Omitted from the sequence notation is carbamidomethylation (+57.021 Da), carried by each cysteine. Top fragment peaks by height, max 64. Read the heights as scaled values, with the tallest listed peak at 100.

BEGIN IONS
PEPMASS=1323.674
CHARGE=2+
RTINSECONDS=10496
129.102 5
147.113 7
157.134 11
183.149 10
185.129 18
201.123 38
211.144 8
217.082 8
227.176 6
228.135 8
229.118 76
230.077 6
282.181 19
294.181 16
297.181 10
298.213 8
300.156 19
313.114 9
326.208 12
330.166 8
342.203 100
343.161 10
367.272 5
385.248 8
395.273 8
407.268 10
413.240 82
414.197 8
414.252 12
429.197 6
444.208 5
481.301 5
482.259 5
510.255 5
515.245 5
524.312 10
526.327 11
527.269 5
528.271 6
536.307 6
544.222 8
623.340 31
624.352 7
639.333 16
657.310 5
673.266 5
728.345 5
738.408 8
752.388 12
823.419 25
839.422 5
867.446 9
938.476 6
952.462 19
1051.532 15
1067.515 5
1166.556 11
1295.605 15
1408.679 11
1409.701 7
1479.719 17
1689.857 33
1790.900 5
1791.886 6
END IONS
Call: DLLALNDTTPIAIEDVEAESELFK 99%
PTMs: none
Monoisotopic mass: 2645.3324 Da
Matched intensity: 81%
Backbone bonds with an ion: 19 of 23
Source protein: Glutamate synthase [NADPH] large chain (gltB, B4EXM7)
Location: 832-855
Taxon: Proteus mirabilis
Measured neutral mass: 2645.333 Da
Annotated peaks: 147.113 y1, 294.181 y2, 407.268 y3, 536.307 y4, 623.340 y5, 752.388 y6, 823.419 y7, 952.462 y8, 1051.532 y9, 1166.556 y10, 1295.605 y11, 1408.679 y12, 1479.719 y13, 1689.857 y15, 1790.900 y16, 229.118 b2, 342.203 b3, 413.240 b4, 526.327 b5, 129.102 y1-H2O, 839.422 b8-NH3, 201.123 a2, 157.134 int LA-CO, 183.149 int PI-CO, 185.129 int LA, 211.144 int PI, 217.082 int DT, 227.176 int LL, 228.135 int LN, 230.077 int ND, 282.181 int PIA, 298.213 int LLA, 300.156 int TTP, 330.166 int SEL, 343.161 int LND, 414.197 int ALND, 429.197 int AIED, 444.208 int LNDT, 639.333 int PIAIED

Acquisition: Species listed for the study: Candida albicans and Proteus mirabilis HI4320. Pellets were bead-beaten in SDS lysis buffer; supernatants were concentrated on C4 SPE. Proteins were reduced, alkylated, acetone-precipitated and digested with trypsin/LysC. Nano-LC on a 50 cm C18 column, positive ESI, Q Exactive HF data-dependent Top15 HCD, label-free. Conditions of this sample: strain: HI4320; medium: KBM cell culture medium; treatment: none (unconditioned medium); time: 5 h. Proteins were cut into peptides with trypsin. MS instrument: Q Exactive HF.